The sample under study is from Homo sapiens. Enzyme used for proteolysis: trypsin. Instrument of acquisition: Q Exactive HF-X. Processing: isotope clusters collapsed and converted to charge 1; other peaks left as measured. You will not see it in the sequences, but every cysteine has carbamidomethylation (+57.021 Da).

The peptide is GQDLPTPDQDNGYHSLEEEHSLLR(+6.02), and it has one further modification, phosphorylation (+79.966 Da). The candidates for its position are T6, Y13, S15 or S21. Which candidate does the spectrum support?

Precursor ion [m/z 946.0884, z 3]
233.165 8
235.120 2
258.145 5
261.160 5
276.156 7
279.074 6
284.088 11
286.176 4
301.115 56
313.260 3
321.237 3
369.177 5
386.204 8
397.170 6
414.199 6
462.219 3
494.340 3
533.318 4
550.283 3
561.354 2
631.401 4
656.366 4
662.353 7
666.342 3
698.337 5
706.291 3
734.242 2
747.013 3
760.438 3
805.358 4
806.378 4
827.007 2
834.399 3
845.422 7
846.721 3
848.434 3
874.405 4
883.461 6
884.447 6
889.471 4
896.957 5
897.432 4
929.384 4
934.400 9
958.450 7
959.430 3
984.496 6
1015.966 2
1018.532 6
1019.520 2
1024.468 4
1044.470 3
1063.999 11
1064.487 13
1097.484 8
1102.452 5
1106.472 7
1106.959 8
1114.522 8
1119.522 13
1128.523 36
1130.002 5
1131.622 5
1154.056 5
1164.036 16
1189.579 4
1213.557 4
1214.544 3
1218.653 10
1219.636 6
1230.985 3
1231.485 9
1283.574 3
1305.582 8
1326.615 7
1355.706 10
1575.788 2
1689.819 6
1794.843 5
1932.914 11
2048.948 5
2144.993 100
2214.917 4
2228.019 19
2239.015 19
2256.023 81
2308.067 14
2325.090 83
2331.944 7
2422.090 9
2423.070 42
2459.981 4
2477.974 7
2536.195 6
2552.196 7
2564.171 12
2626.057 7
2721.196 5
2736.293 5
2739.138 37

Fits T6, not Y13: y14++ at 845.422, y16+ at 1932.914 and y18+ at 2144.993. y11+ at 1355.706, y16+ at 1932.914 and y18+ at 2144.993: consistent with T6, not with S15. The observation of y11+ at 1355.706, y16+ at 1932.914 and y18+ at 2144.993 is consistent with T6 and inconsistent with S21. Result: site T6, GQDLPT(+79.97)PDQDNGYHSLEEEHSLLR(+6.02).

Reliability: 0.99
Annotated peaks: int PT(+79.97) = 279.074, b3-NH3+ = 284.088, b3+ = 301.115, a4+ = 386.204, b4-NH3+ = 397.170, b4+ = 414.199, y4+ = 494.340, y5+ = 631.401, int PT(+79.97)PDQD = 734.242, y6+ = 760.438, b8-H3PO4+ = 806.378, y14++ = 845.422, y7+ = 889.471, y16-NH3++ = 958.450, y17-NH3++ = 1015.966, y8+ = 1018.532, y17++ = 1024.468, y18-H2O++ = 1063.999, y18-NH3++ = 1064.487, y19-H3PO4++ = 1114.522, y9+ = 1131.622, y10+ = 1218.653, y11+ = 1355.706, y13+ = 1575.788, y14+ = 1689.819, y16+ = 1932.914, y18+ = 2144.993, y19-H3PO4+ = 2228.019, y20-H3PO4+ = 2325.090, b21-H3PO4+ = 2331.944, y20+ = 2423.070